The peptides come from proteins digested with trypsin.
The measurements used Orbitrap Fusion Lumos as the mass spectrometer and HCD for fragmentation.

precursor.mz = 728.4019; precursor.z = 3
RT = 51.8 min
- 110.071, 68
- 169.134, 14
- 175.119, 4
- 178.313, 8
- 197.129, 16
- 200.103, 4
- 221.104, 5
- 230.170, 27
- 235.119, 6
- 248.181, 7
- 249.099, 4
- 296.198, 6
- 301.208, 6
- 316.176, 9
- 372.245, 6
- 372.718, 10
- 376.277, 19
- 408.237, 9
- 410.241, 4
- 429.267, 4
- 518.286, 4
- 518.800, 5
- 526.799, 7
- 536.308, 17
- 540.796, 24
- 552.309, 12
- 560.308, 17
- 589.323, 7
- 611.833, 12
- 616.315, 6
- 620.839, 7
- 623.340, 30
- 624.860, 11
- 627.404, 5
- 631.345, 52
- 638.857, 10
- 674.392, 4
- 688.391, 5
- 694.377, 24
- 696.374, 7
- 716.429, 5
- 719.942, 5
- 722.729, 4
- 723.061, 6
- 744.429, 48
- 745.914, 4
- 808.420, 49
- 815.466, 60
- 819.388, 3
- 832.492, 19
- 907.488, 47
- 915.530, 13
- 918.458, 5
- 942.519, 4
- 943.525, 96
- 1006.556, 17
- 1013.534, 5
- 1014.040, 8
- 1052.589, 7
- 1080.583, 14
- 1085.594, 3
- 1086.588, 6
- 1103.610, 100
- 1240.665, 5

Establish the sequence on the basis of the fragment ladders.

The precursor's neutral mass is 2182.184 Da, given m/z 728.4019 and charge 3+.

In the y series, reading runs from the C-terminus and begins at water plus a proton (19.018):
y1 376.277: +357.259 = K(+229.16)
y2 536.308: +160.031 = C(+57.02)
y3 623.340: +87.032 = S
y4 694.377: +71.037 = A
y5 808.420: +114.043 = N
y6 907.488: +99.068 = V
y7 1006.556: +99.068 = V
y8 1103.610: +97.054 = P
y9 1240.665: +137.055 = H
Going from the last y ion to the whole peptide (MH+): 942.53 = residues not identified by this step

b ions in order from the N-terminus, measured from a proton (1.007):
b1 301.208: +300.201 = A with the terminal +229.16
b2 372.245: +71.037 = A
b3 429.267: +57.022 = G
b4 560.308: +131.041 = M
b5 631.345: +71.037 = A
b6 744.429: +113.084 = L/I
b7 815.466: +71.037 = A
b8 943.525: +128.059 = Q
b9 1080.583: +137.058 = H

The matched sequence, [TMT6plex]-AAGMALAQHPVVNASC[Carbamidomethyl]K[TMT6plex], has a theoretical mass of 2182.176 Da. Caveat: nothing in these steps tells L from I.

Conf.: 99%
What each peak is: imm(H) = 110.071, int PV-CO = 169.134, int PV = 197.129, int AQ = 200.103, tag ion = 230.170, int HP = 235.119, int PVV = 296.198, b1 = 301.208, b2 = 372.245, y1 = 376.277, int PVVN = 410.241, b3 = 429.267, y2 = 536.308, b9++ = 540.796, y8++ = 552.309, b4 = 560.308, b10++ = 589.323, y9-H2O++ = 611.833, y9++ = 620.839, y3 = 623.340, b5 = 631.345, b11++ = 638.857, b12++ = 688.391, y4 = 694.377, a6 = 716.429, precursor-NH3+++ = 722.729, precursor-NH3+++ isotope = 723.061, b6 = 744.429, y5 = 808.420, b7 = 815.466, y6 = 907.488, a8 = 915.530, b8 = 943.525, y7 = 1006.556, a9 = 1052.589, b9 = 1080.583, y8-H2O = 1085.594, y8-NH3 = 1086.588, y8 = 1103.610, y9 = 1240.665